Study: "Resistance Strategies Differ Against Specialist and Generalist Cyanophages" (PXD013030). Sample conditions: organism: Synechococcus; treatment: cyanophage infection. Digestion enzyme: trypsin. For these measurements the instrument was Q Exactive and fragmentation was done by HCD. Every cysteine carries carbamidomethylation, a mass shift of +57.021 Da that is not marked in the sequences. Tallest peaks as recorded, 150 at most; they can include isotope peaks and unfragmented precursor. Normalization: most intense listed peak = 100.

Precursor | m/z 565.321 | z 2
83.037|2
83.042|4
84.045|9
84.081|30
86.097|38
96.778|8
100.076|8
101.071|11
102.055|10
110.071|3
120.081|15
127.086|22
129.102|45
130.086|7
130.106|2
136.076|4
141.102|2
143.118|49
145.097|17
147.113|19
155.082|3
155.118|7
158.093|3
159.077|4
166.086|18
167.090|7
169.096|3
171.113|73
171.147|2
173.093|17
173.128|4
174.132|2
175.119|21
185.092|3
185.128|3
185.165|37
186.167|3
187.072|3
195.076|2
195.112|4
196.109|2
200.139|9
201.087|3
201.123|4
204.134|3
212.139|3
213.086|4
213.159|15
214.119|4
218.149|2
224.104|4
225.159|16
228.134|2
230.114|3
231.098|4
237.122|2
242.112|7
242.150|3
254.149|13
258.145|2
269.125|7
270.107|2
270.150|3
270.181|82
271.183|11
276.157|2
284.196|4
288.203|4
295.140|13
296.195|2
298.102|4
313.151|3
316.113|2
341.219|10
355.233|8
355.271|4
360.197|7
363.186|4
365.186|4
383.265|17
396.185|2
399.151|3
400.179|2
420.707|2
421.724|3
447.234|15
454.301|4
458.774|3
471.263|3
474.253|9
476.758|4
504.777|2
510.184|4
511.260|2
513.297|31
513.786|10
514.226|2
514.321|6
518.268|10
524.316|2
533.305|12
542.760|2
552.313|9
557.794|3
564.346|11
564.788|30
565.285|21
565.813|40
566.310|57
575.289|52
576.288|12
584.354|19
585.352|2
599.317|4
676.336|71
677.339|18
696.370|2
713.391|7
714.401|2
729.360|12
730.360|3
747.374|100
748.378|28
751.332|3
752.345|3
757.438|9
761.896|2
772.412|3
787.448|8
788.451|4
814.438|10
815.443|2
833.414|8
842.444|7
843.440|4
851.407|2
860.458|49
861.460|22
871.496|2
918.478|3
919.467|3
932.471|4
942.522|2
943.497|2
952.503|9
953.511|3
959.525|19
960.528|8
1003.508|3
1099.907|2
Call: AVVIATGASANR
Match probability: 99%
Formula: C47H84N16O16
Share of listed intensity explained: 52%
Bond coverage: 9 of 11
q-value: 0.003
Observed mass: 1128.627 Da
Cleavage: one end was not made by the enzyme
Fragment annotation: 175.119 [y1] | 360.197 [y3] | 447.234 [y4] | 518.268 [y5] | 575.289 [y6] | 676.336 [y7] | 747.374 [y8] | 860.458 [y9] | 959.525 [y10] | 171.113 [b2] | 270.181 [b3] | 383.265 [b4] | 454.301 [b5] | 158.093 [y1-NH3] | 729.360 [y8-H2O] | 365.186 [y8-H2O++] | 842.444 [y9-H2O] | 421.724 [y9-H2O++] | 471.263 [y10-H2O++] | 143.118 [a2] | 355.271 [a4] | 145.097 [int(AT-CO)] | 155.082 [int(AT-H2O)] | 159.077 [int(TG)] | 173.093 [int(AT)] | 185.128 [int(IA)] | 185.165 [int(VI-CO)] | 213.159 [int(VI)] | 230.114 [int(ATG)] | 284.196 [int(VIA)] | 86.097 [immonium L/I] | 186.167 [int(VI-CO) iso1] | 271.183 [b3 iso1] | 576.288 [y6 iso1] | 677.339 [y7 iso1] | 730.360 [y8-H2O iso1] | 748.378 [y8 iso1] | 843.440 [y9-H2O iso1] | 861.460 [y9 iso1] | 960.528 [y10 iso1]